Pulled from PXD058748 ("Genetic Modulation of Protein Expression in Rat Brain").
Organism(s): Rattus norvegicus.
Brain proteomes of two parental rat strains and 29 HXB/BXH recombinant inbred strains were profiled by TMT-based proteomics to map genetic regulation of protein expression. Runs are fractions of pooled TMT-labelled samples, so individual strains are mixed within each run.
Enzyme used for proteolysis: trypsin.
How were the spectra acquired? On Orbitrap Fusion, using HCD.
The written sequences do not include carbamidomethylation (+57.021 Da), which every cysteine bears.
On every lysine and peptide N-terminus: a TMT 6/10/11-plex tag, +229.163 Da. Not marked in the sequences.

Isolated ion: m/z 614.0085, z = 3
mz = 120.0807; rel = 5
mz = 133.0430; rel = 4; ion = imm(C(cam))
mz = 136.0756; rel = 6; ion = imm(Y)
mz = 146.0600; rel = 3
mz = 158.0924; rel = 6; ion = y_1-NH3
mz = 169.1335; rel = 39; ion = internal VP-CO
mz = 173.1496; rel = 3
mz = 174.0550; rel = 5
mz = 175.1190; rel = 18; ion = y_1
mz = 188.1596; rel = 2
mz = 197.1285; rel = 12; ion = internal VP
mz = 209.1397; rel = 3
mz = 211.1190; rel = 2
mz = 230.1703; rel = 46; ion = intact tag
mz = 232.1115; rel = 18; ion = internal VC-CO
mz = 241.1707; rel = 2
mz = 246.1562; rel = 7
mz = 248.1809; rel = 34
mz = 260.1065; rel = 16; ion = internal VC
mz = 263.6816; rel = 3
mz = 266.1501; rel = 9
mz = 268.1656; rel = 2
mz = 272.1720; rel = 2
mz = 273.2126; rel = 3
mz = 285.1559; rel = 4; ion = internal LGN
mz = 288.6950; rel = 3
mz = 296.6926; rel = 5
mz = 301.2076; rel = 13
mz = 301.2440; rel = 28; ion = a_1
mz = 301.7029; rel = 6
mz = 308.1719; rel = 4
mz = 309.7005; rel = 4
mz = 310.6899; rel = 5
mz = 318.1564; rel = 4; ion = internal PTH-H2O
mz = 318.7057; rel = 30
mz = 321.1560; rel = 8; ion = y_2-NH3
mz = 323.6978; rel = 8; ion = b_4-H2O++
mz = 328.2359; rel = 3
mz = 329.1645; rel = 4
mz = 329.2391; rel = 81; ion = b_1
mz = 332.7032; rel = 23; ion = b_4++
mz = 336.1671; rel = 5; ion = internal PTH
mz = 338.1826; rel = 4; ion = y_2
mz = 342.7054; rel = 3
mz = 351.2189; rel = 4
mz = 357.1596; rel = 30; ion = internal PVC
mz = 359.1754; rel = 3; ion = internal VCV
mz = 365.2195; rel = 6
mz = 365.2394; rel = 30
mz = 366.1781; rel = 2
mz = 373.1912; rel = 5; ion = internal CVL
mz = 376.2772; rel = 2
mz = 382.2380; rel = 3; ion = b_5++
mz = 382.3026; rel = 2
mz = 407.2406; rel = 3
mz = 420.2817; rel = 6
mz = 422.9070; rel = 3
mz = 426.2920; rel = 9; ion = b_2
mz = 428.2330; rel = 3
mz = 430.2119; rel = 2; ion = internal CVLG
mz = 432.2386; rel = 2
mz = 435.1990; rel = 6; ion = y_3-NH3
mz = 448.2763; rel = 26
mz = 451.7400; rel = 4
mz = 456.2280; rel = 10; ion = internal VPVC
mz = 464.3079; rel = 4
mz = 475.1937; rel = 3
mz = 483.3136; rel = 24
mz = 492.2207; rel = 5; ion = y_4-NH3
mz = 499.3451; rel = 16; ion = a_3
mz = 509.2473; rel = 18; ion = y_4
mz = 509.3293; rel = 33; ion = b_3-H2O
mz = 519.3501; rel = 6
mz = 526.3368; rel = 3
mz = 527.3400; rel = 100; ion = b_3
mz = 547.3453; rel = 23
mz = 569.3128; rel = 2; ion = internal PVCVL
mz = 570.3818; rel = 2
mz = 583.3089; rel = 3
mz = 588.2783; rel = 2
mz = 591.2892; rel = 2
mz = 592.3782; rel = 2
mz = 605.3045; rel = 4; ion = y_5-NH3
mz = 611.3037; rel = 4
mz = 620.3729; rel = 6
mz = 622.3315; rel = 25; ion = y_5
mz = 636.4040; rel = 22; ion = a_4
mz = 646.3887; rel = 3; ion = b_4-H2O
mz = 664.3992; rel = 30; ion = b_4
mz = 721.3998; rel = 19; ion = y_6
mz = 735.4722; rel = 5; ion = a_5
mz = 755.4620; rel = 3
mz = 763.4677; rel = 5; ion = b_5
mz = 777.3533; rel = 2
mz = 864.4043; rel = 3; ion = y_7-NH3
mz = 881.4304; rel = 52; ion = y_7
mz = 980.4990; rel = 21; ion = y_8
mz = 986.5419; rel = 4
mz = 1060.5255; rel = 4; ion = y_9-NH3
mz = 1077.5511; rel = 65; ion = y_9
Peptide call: VPTHVPVCVLGNYR - 0.99
Modifications: only the fixed ones; Molecular formula: C80[13C]4H135N22[15N]O21S; Monoisotopic mass: 1839.0028 Da; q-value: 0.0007; Protein match: Rab-like protein 6 (Rabl6, A6JT87); Stretches of unproven order: G11-N12